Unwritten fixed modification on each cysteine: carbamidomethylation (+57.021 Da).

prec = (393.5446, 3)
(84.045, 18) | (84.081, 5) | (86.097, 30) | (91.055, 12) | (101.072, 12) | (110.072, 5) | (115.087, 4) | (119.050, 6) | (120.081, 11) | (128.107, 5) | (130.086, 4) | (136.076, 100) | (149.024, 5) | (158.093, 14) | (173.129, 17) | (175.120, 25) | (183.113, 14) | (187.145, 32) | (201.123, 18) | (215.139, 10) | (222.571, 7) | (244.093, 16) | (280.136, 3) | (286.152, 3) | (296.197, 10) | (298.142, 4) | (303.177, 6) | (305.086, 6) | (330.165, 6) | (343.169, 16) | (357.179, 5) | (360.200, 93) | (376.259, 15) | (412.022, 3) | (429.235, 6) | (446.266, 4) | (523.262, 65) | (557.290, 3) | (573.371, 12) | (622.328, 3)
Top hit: VTLDQVYGGAR, very high, 99%
Modified residues: none; Formula: C51H83N15O17; Intensity explained: 83%; Bonds covered: 7 of 10; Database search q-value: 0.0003; Protein: Citrate synthase (SMACR_02401, A0A8S8ZFM5)
Assigned peaks: 175.12 (y1); 303.18 (y3); 360.20 (y4); 523.26 (y5); 622.33 (y6); 201.12 (b2); 429.24 (b4); 557.29 (b5); 158.09 (y1-NH3); 286.15 (y3-NH3); 343.17 (y4-NH3); 183.11 (b2-H2O); 296.20 (b3-H2O); 173.13 (a2); 187.15 (int. TL-CO); 215.14 (int. TL); 244.09 (int. DQ); 330.17 (int. TLD); 357.18 (int. LDQ); 84.05 (immonium Q-NH3); 86.10 (immonium L/I); 101.07 (immonium Q); 136.08 (immonium Y)

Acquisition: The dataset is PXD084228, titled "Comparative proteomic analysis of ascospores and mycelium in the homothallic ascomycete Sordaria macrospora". The sample is from Sordaria macrospora. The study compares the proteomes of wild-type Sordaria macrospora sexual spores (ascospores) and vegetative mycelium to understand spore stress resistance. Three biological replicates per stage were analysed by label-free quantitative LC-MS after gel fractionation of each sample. Digested with trypsin. Which instrument and fragmentation? Q Exactive HF and HCD.